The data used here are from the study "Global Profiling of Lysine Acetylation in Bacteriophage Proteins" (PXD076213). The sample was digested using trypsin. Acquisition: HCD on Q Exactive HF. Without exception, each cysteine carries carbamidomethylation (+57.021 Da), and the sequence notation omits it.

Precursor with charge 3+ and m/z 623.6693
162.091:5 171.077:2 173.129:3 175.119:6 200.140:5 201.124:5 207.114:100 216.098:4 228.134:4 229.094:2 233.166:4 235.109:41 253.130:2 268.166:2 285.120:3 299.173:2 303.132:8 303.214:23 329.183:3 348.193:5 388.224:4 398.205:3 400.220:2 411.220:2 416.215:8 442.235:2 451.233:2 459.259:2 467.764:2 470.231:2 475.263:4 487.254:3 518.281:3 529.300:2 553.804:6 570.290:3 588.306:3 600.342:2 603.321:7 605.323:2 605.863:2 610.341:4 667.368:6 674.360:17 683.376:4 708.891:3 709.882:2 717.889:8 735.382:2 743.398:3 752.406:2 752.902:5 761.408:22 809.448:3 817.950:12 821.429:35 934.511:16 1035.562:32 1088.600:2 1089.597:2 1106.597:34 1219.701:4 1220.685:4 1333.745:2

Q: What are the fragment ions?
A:
- 175.119: y1
- 303.214: y2
- 475.263: y4
- 603.321: y5
- 674.360: y6
- 821.429: y7
- 411.220: y7^2
- 934.511: y8
- 467.764: y8^2
- 1035.562: y9
- 518.281: y9^2
- 1106.597: y10
- 553.804: y10^2
- 610.341: y11^2
- 667.368: y12^2
- 717.889: y13^2
- 761.408: y14^2
- 817.950: y15^2
- 235.109: b2
- 348.193: b3
- 1088.600: y10-H2O
- 708.891: y13-H2O^2
- 752.406: y14-H2O^2
- 752.902: y14-NH3^2
- 207.114: a2
- 173.129: int. IS-CO
- 200.140: int. NL-CO
- 201.124: int. IS
- 216.098: int. TN
- 228.134: int. NL
- 285.120: int. STN-H2O
- 299.173: int. NLA
- 303.132: int. STN
- 329.183: int. TNL
- 400.220: int. TNLA
- 416.215: int. ISTN
- 1089.597: y10-H2O iso1

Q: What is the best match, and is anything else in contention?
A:
1) SFISTNLATIFAQGDKR | 99%